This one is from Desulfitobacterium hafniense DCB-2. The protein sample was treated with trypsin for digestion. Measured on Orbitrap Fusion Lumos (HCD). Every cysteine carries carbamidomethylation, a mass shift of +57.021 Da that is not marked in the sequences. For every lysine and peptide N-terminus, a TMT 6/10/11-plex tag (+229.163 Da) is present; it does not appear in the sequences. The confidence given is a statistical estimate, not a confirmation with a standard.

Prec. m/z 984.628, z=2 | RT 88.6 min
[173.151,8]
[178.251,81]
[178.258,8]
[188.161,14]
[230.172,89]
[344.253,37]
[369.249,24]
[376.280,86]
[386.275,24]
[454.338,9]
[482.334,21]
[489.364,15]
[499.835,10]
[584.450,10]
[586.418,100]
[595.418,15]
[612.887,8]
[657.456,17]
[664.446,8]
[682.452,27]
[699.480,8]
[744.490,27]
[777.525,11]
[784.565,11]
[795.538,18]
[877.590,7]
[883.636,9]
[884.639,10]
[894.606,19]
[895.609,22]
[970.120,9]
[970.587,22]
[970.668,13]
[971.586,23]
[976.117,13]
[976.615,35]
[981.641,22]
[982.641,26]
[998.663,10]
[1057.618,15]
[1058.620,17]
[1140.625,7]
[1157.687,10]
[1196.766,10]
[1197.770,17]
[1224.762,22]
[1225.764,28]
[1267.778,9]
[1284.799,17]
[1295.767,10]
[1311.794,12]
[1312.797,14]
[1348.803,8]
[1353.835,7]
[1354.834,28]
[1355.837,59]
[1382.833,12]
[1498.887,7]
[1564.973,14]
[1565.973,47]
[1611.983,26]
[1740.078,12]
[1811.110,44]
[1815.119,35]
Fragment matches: 376.280 y1 +K | 489.364 y2 +I | 586.418 y3 +P | 657.456 y4 +A | 744.490 y5 +S | 970.587 y7 +PE | 1057.618 y8 +S | 386.275 b1 +R | 699.480 b4 +IIS | 998.663 b7 +IVS | 499.835 b7(2+) | 1224.762 b9 +PE | 612.887 b9(2+) | 1311.794 b10 +S | 1382.833 b11 +A | 1564.973 y13-H2O | 482.334 b2-NH3 | 595.418 b3-NH3 | 682.452 b4-NH3 | 795.538 b5-NH3 | 894.606 b6-NH3 | 981.641 b7-NH3 | 584.450 a3 | 970.668 a7 | 1196.766 a9 | 1354.834 a11 | 976.117 precursor-NH3(2+) | 230.172 tag ion | 971.586 y7+i | 982.641 b7-NH3+i | 1058.620 y8+i | 1225.764 b9+i | 1312.797 b10+i
Likeliest peptide: RIISIVSPESAPIK
Estimated probability: 0.99
Modifications: only the fixed ones
Chemical formula: C84[13C]8H160N20[15N]2O24
Theoretical neutral mass: 1967.2185 Da
Intensity explained: 56%
Backbone bonds with an ion: 9 of 13
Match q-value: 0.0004
Protein: Putative regulatory protein Dhaf_3895 (Dhaf_3895, B8FSC3)
Residues: 18-31
Protein's organism: Desulfitobacterium hafniense
Residues the ladder does not order: I2-S4, I5-V6, P8-E9